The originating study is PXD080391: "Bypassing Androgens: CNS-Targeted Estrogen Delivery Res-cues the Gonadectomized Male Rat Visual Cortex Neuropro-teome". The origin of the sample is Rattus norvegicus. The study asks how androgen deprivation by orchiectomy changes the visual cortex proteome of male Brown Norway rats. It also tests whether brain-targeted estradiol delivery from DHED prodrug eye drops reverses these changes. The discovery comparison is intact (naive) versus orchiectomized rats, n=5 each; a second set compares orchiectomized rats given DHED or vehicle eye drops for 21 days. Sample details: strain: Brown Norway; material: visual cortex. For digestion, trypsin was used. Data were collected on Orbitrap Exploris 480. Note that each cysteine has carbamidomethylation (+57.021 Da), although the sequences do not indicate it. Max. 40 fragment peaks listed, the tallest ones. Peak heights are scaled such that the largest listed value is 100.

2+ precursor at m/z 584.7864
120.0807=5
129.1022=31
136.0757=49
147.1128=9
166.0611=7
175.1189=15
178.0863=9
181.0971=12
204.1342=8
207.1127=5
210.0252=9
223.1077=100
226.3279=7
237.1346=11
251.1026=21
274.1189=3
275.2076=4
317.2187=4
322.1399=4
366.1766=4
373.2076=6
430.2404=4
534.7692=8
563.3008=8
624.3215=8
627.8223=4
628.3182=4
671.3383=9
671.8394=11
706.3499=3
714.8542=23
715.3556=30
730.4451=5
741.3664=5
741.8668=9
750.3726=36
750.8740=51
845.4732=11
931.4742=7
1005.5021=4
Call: YCDGIADVKK, probability 90%
Modified residues: only the fixed ones
Precursor mass error: -1.0 ppm
Cleavages seen: 5 of 9
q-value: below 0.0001
Protein: Protein SGT1 homolog (Sugt1, B0BN85)
Position in protein: 61-70
Organism: Rattus norvegicus
Measured neutral mass: 1167.558 Da
Labelled peaks:
120.0807=5 [none]
129.1022=31 [y1-H2O]
136.0757=49 [immonium Y]
147.1128=9 [y1]
166.0611=7 [none]
175.1189=15 [none]
178.0863=9 [none]
181.0971=12 [none]
204.1342=8 [none]
207.1127=5 [none]
210.0252=9 [none]
223.1077=100 [none]
226.3279=7 [none]
237.1346=11 [none]
251.1026=21 [none]
274.1189=3 [none]
275.2076=4 [y2]
317.2187=4 [none]
322.1399=4 [none]
366.1766=4 [none]
373.2076=6 [none]
430.2404=4 [none]
534.7692=8 [none]
563.3008=8 [none]
624.3215=8 [none]
627.8223=4 [none]
628.3182=4 [none]
671.3383=9 [none]
671.8394=11 [none]
706.3499=3 [none]
714.8542=23 [none]
715.3556=30 [none]
730.4451=5 [y7]
741.3664=5 [none]
741.8668=9 [none]
750.3726=36 [none]
750.8740=51 [none]
845.4732=11 [y8]
931.4742=7 [none]
1005.5021=4 [y9]